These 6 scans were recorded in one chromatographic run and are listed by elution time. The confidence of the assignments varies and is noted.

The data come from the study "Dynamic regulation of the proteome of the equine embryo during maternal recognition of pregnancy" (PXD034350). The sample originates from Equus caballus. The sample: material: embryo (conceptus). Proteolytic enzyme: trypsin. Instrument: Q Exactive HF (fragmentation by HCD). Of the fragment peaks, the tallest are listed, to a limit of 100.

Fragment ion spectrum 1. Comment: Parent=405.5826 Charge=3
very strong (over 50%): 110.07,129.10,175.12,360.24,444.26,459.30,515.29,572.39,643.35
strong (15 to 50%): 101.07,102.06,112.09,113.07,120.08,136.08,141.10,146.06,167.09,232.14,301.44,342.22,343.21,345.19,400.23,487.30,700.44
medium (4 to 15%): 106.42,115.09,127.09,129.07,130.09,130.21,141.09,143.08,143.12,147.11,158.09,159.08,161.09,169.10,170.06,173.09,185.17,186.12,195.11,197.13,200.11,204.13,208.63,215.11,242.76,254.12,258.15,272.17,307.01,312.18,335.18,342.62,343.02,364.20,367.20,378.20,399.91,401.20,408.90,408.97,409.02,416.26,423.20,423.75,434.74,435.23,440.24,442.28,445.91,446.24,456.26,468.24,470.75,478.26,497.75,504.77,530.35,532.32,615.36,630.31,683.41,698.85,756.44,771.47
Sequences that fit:
1) RSTVAQLVK(+57.02)R (prob. 75%)
2) anything else (prob. 25%)
Neutral mass: 1213.726 Da
Explained peaks: y1 = 175.12, y2 = 360.24, y3 = 459.30, y4 = 572.39, y5 = 700.44, y6 = 771.47, b3 = 345.19, b4 = 444.26, b5 = 515.29, b5++ = 258.15, b6 = 643.35, b7 = 756.44, y1-NH3 = 158.09, y2-NH3 = 343.21, y3-NH3 = 442.28, y5-NH3 = 683.41, y5-NH3++ = 342.22, a4 = 416.26, a5 = 487.30, a6 = 615.36, parent-NH3+++ = 399.91, imm(Q) = 101.07, imm(R-NH3) = 112.09

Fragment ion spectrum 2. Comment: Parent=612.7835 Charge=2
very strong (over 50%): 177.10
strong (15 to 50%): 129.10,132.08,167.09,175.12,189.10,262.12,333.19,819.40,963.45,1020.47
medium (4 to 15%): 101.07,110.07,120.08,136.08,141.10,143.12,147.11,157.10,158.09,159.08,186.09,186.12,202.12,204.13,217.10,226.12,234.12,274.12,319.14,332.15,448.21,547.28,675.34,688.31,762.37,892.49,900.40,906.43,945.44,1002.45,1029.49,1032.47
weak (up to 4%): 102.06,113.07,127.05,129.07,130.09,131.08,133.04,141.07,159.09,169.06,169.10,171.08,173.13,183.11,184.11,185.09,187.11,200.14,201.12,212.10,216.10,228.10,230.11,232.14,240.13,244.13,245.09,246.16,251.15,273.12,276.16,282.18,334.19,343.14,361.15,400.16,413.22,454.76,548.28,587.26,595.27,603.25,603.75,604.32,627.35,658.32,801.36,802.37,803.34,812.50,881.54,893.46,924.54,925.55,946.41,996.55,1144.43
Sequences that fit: unidentified
Neutral mass: 1223.552 Da

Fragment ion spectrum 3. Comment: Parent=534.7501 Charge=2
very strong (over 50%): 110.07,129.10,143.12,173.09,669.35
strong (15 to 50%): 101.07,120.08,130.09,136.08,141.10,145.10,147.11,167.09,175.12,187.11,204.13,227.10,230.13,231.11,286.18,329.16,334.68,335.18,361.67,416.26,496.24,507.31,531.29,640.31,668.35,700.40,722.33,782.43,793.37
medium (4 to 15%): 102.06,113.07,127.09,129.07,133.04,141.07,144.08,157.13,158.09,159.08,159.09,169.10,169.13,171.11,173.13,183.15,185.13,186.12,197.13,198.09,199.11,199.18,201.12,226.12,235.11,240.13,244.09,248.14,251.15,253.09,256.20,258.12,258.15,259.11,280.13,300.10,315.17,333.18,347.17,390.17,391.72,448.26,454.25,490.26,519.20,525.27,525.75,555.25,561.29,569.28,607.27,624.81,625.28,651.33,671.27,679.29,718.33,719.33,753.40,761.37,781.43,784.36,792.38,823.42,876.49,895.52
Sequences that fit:
1) QFAPEYE(+57.02)K (prob. 70%)
2) QFAPEYEK(+57.02) (prob. 5%)
3) anything else (prob. 25%)
The fragments leave the site open.
Neutral mass: 1067.486 Da
Explained peaks, assuming the first: y1 = 147.11, y2 = 333.18, y3 = 496.24, y4 = 625.28, y5 = 722.33, y5++ = 361.67, y6 = 793.37, b3 = 347.17, y1-H2O = 129.10, y1-NH3 = 130.09, y2-H2O = 315.17, y4-H2O = 607.27, b2-H2O = 258.12, b2-NH3 = 259.11, b3-H2O = 329.16, b5-H2O = 555.25, b6-H2O = 718.33, a1 = 101.07, a2 = 248.14, parent-H2O++ = 525.75, internal-PEY = 390.17, imm(E) = 102.06, imm(F) = 120.08, imm(Y) = 136.08

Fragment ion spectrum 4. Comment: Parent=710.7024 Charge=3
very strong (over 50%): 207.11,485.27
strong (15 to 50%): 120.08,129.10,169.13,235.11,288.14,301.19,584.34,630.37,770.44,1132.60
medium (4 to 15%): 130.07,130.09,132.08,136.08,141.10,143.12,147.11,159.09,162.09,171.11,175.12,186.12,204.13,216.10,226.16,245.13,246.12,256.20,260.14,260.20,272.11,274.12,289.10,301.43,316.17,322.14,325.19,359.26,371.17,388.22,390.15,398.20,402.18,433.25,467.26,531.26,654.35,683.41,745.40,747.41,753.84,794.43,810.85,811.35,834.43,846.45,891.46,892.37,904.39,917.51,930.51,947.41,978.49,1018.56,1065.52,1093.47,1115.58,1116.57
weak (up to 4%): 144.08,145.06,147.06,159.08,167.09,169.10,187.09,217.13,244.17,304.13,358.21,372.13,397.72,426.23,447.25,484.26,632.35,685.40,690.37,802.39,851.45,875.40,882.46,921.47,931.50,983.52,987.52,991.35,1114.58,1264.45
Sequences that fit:
1) KHNVPFAVATSSGSGPFE(+57.02)LK (prob. 40%)
2) anything else (prob. 60%)
Neutral mass: 2129.085 Da
Explained peaks: y1 = 147.11, y2 = 260.20, y5 = 690.37, y6 = 747.41, y7 = 834.43, y8 = 891.46, y9 = 978.49, y10 = 1065.52, b7 = 794.43, b7++ = 397.72, b8++ = 447.25, y1-H2O = 129.10, y1-NH3 = 130.09, imm(F) = 120.08

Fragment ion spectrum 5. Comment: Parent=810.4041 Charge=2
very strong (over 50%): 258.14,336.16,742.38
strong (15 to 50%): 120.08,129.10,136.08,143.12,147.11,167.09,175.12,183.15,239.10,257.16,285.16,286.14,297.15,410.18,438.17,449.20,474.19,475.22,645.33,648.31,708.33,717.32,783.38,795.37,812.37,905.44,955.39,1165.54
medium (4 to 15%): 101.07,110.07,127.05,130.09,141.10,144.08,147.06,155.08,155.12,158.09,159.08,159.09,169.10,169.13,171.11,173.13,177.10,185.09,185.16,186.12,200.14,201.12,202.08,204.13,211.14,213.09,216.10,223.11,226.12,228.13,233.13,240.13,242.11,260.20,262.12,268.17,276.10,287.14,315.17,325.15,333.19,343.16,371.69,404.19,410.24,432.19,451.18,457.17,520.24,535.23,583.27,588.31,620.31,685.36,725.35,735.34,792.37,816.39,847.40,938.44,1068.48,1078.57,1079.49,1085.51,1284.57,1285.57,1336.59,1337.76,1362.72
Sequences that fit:
1) GLLGNPIC(+57.02)SPDYWK (prob. 90%)
PTMs: carbamidomethylation on C8 | Cleavages seen: 9 of 13 | Neutral mass: 1618.794 Da
Explained peaks: y1 = 147.11, y2 = 333.19, y5 = 708.33, y6 = 795.37, y7 = 955.39, y8 = 1068.48, y9 = 1165.54, y9++ = 583.27, y11 = 1336.59, y12++ = 725.35, b2 = 171.11, y1-H2O = 129.10, y1-NH3 = 130.09, a2 = 143.12, imm(Y) = 136.08, imm(W) = 159.09

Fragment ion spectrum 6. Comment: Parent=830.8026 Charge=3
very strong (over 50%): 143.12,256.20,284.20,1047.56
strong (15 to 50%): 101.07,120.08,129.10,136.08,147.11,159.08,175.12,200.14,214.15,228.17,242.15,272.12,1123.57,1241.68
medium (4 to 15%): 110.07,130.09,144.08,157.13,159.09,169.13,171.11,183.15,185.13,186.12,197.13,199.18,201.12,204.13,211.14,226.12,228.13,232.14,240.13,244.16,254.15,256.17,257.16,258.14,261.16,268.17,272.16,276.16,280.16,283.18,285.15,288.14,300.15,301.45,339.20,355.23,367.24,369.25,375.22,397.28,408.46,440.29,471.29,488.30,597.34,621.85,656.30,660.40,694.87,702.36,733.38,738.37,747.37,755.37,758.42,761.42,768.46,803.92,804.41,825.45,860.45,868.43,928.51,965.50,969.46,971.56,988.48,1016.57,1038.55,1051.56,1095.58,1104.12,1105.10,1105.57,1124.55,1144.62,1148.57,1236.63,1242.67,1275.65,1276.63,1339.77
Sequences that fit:
1) (+57.02)-ILIPEGTRDVPLGTPLC(+57.02)IIVEK (prob. 90%)
PTMs: carbamidomethylation on the N-terminus and carbamidomethylation on C17 | Cleavages seen: 11 of 21 | Neutral mass: 2489.386 Da
Explained peaks: y1 = 147.11, y2 = 276.16, y3 = 375.22, y4 = 488.30, y6 = 761.42, y8 = 971.56, y11++ = 621.85, y12 = 1339.77, y19++ = 1047.56, y20++ = 1104.12, b1 = 171.11, b2 = 284.20, b3 = 397.28, y1-H2O = 129.10, y1-NH3 = 130.09, y2-H2O = 258.14, y19-H2O++ = 1038.55, y20-NH3++ = 1095.58, a1 = 143.12, a2 = 256.20, internal-LGT-H2O = 254.15, internal-PLG = 268.17, internal-LGT = 272.16, internal-VPLG = 367.24, internal-PLC(+57.02)II = 597.34, internal-PEGTRD = 656.30